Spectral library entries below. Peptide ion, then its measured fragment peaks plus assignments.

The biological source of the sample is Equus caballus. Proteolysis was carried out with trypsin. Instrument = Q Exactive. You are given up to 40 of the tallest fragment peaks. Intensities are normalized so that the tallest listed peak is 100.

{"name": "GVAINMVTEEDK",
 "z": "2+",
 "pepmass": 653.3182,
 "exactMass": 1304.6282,
 "MZ": [102.055, 110.071, 120.081, 129.102, 130.086, 133.043, 136.075, 144.065, 147.112, 157.097, 157.133, 175.118, 183.112, 185.091, 185.128, 199.071, 201.122, 203.102, 217.081, 226.118, 228.134, 231.097, 244.128, 246.090, 261.155, 262.139, 276.169, 299.171, 345.158, 373.170, 391.181, 502.214, 520.221, 621.271, 643.375, 720.339, 851.377, 930.427, 965.421, 1078.503],
 "abundance": [8, 23, 42, 100, 18, 6, 14, 6, 22, 67, 33, 7, 20, 5, 9, 6, 6, 5, 6, 7, 49, 9, 6, 13, 5, 13, 8, 8, 6, 9, 7, 6, 9, 23, 6, 14, 10, 5, 18, 5],
 "ion": ["E immonium", "", "", "a2", "y1-NH3", "", "", "", "y1", "b2", "AI-CO internal", "", "VT-H2O internal", "", "AI internal", "", "VT internal", "TE-CO internal", "", "", "b3", "TE internal", "y2-H2O", "NM internal", "", "y2", "", "AIN internal", "NMV internal", "y3-H2O", "y3", "y4-H2O", "y4", "y5", "", "y6", "y7", "", "y8", "y9"]}
Certainty: firm, 99%

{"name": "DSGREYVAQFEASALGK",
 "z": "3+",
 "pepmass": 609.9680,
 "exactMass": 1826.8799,
 "MZ": [101.071, 102.055, 110.071, 120.081, 127.087, 129.102, 130.086, 136.075, 147.112, 155.081, 169.133, 187.144, 203.139, 204.134, 212.102, 215.139, 277.118, 300.191, 317.218, 340.653, 390.186, 475.287, 527.293, 534.266, 545.231, 546.324, 553.309, 667.339, 675.366, 680.298, 697.398, 708.293, 779.369, 795.397, 807.361, 822.434, 850.402, 878.398, 939.418, 1006.457],
 "abundance": [37, 14, 17, 96, 12, 41, 16, 45, 25, 14, 11, 15, 15, 36, 13, 10, 12, 100, 25, 15, 12, 11, 11, 11, 14, 24, 12, 10, 18, 13, 36, 34, 23, 10, 32, 19, 13, 25, 14, 18],
 "ion": ["Q immonium", "E immonium", "", "F immonium", "", "y1-H2O", "y1-NH3", "Y immonium", "y1", "", "", "", "", "y2", "", "", "FE internal", "y3-NH3", "y3", "", "", "y5", "", "", "b5", "y6", "", "", "y7", "a6", "", "b6", "a7", "", "b7", "y8", "a8", "b8", "", "b9"]}
Certainty: firm, 99%